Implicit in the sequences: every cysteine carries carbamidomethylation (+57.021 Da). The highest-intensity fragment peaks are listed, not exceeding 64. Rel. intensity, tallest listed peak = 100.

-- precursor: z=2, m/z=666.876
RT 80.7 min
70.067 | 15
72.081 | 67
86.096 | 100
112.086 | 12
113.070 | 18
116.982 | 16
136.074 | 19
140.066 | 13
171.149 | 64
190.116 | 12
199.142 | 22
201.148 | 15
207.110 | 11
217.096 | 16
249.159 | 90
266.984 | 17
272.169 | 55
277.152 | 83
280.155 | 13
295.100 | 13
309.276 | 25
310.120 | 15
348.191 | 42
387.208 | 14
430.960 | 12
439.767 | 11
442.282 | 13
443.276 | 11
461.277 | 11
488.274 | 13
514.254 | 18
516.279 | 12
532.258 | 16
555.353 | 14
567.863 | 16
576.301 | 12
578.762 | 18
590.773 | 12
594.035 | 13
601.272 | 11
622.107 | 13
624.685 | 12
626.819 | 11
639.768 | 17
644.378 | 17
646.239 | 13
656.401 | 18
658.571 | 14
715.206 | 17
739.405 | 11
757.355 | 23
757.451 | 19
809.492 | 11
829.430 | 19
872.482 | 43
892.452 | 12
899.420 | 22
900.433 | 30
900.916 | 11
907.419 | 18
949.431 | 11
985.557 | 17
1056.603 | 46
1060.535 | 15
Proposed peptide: LYALDTTLGLPR (confidence 0.90)
Calculated mass: 1331.7449 Da
Explained intensity: 43%
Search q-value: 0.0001
Precursor neutral mass: 1331.737 Da
Order not shown by the fragments: L1-Y2, G9-L10, P11-R12
Annotation:
272.169  y2
442.282  y4
555.353  y5
656.401  y6
757.451  y7
872.482  y8
985.557  y9
1056.603  y10
277.152  b2
348.191  b3
461.277  b4
576.301  b5
249.159  a2
70.067  Imm-P
86.096  Imm-L/I
112.086  Imm-R-NH3
136.074  Imm-Y

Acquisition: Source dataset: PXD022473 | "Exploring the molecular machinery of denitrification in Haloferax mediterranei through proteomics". Sample from Haloferax mediterranei ATCC 33500. Membrane pellet solubilised with Triton X-100, enriched by DEAE-Sepharose then Q-Sepharose; TCA precipitation, reduction, alkylation, trypsin in-solution digestion, C18 desalting; Agilent 1290 LC with AdvanceBio peptide mapping column, 6550 QTOF, positive ESI, Auto MS/MS top 20. Proteins were proteolysed with trypsin. Fragment ions were generated by CID.